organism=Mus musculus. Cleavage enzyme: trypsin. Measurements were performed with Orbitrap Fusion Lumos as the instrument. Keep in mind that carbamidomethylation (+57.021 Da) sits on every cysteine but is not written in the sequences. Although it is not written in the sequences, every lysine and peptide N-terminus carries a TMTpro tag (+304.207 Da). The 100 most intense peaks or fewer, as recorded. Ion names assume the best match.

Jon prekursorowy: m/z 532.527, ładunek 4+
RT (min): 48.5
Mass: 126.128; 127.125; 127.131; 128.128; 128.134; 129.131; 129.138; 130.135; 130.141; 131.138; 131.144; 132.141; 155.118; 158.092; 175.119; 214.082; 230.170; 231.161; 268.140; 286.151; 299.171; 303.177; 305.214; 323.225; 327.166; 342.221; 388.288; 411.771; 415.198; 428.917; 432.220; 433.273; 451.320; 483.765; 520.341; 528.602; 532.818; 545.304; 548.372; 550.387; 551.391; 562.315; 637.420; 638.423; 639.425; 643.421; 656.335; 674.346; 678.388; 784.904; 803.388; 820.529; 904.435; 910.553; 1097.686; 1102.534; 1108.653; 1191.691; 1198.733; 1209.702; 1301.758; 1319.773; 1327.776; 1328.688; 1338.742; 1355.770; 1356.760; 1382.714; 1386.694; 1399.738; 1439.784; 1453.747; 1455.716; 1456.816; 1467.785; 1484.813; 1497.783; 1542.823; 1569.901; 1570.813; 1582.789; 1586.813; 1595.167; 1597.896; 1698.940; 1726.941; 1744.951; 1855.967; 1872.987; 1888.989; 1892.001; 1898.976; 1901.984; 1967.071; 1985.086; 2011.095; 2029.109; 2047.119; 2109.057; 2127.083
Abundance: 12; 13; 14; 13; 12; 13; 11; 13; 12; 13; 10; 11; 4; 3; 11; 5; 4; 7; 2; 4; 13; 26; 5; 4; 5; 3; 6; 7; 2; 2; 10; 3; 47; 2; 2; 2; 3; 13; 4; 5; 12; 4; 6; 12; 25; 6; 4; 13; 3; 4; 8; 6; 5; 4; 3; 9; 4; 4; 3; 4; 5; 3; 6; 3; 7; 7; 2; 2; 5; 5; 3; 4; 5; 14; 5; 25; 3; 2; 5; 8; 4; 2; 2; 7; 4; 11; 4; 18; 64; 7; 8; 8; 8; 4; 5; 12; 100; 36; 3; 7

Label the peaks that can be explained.
y1 +R 175.119, y2 +Q 303.177, y3 +E 432.220, y4 +L 545.304, y5 +E 674.346, y6 +E 803.388, y7 +T 904.435, y9 +PT 1102.534, y11 +QR 1386.694, b1^2+ +R 231.161, b9 1453.747, b10 +E 1582.789, y1-NH3 158.092, y2-NH3 286.151, y5-H2O 656.335, y12-H3PO4 1455.716, y13-H3PO4^2+ 784.904, b3-H3PO4 643.421, b9-H3PO4 1355.770, b9-H3PO4^2+ 678.388, b10-H3PO4 1484.813, b11-H3PO4 1597.896, b12-H3PO4 1726.941, precursor 2127.083, cleaved tag 305.214, reporter 126.128, reporter 127.125, reporter 127.131, reporter 128.128, reporter 128.134, reporter 129.131, reporter 129.138, reporter 130.135, reporter 130.141, reporter 131.138, reporter 131.144, reporter 132.141

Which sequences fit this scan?
RLS(ph)QRPTTEELEQR
Est. probability: 0.99

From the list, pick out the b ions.
b1, b9 and b10.

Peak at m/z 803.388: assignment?
m/z 803.388, ion y6, the last 6 residues (EELEQR), charge 1+.